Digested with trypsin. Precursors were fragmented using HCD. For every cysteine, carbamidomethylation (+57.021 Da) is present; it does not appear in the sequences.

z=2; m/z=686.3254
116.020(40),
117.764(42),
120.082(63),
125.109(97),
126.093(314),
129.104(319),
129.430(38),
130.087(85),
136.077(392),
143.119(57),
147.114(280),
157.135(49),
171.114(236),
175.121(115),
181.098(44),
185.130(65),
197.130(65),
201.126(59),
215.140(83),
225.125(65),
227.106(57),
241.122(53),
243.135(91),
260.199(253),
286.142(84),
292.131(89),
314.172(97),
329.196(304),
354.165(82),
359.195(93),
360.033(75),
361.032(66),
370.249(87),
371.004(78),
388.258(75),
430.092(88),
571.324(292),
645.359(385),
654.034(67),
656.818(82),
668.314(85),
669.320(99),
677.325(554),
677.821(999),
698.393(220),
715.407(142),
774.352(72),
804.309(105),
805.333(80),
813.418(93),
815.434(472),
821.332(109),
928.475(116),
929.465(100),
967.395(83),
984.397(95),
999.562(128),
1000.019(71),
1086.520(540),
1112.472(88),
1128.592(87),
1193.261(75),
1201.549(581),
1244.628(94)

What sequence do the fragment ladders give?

From precursor m/z 686.3254 and charge 2+, the neutral mass comes to 1370.636 Da.

For the y series, read from the C-terminus and start from water plus a proton (19.018):
y1 147.114: +128.096 = K
y2 260.199: +113.085 = L/I
y3 388.258: +128.059 = Q
y5 698.393: +310.135 = maybe F + Y; order not shown
y6 813.418: +115.025 = D
y 1086.520: +273.102 = maybe C(+57.02) + L/I, or S + W; order not shown
y 1201.549: +115.029 = D
Step from the final y ion to the whole peptide (MH+): 170.09 = maybe A + V, or G + L/I; order not shown

Starting from a proton (1.007), the b series reads from the N-terminus:
b 171.114: +170.107 = maybe A + V, or G + L/I; order not shown
b 286.142: +115.028 = D
b 821.332: +535.190 = a gap that this step does not resolve
b 984.397: +163.065 = Y
b 1112.472: +128.075 = Q
Last b -> MH+ - H2O (whole peptide): 241.16 = maybe K + L/I, or L/I + Q; order not shown

Across the two ladders, b 821.332 to the complement of y 698.393: 147.07 = F

These singly charged ions give only part of the sequence: (170.107 Da)D(273.102 Da)DFYQLK. L = Leu or Ile.

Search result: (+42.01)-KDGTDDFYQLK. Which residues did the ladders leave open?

170.107 Da is (+42.01)-K, whose residues add up to 170.106.
273.102 Da is GTD, whose residues add up to 273.096.
Calculated mass 1370.635 Da; observed 1370.636 Da.

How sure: 0.99
Fragment assignments:
y1 +K: 147.114
y2 +L: 260.199
y3 +Q: 388.258
y5 +FY: 698.393
y6 +D: 813.418
y9 +GTD: 1086.520
y10 +D: 1201.549
b1 +(+42.01)-K: 171.114
b2 +D: 286.142
b7: 821.332
b8 +Y: 984.397
b9 +Q: 1112.472
y1-H2O: 129.104
y1-NH3: 130.087
y3-H2O: 370.249
b7-NH3: 804.309
a1: 143.119
prec-H2O++: 677.325
prec-NH3++: 677.821
internal-YQ: 292.131
imm(F): 120.082
imm(Y): 136.077